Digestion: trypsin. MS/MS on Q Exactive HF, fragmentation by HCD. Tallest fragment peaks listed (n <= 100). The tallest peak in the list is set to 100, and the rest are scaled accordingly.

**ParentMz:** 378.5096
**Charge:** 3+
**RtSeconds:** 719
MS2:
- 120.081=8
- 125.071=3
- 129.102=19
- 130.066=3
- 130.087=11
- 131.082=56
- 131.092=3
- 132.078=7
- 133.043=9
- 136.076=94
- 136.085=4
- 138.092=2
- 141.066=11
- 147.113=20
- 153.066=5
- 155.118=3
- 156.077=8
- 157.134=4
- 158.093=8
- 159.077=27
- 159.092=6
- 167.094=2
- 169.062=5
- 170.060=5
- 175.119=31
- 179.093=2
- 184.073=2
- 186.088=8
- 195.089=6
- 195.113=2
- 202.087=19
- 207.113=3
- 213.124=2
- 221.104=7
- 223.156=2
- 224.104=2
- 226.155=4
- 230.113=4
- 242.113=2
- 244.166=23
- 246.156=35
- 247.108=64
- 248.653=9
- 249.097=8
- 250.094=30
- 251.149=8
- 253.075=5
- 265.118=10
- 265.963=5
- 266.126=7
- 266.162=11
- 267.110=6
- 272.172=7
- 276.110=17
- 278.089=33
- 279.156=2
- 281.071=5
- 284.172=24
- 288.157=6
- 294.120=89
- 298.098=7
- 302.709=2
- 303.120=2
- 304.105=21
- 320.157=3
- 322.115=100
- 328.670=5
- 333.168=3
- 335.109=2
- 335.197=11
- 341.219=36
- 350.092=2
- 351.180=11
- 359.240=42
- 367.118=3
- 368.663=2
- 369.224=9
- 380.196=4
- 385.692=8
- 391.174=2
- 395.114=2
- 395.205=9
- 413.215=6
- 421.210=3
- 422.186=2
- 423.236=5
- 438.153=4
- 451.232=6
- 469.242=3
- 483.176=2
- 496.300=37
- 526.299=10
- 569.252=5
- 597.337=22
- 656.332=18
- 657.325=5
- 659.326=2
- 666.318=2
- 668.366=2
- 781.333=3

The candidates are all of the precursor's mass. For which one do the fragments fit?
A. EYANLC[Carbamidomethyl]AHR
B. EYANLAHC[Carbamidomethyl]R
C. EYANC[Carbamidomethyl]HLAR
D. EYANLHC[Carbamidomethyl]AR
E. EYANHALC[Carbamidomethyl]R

Result: C, EYANC[Carbamidomethyl]HLAR.

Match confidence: 99%
Annotated peaks:
imm(C(cam))	133.043
imm(Y)	136.076
y1-NH3	158.093
y1	175.119
y2	246.156
y4++	248.653
a2	265.118
y5-NH3++	320.157
y5++	328.670
y3	359.240
y6++	385.692
y7++	421.210
internal-ANC[Carbamidomethyl]H	483.176
y4	496.300
y5	656.332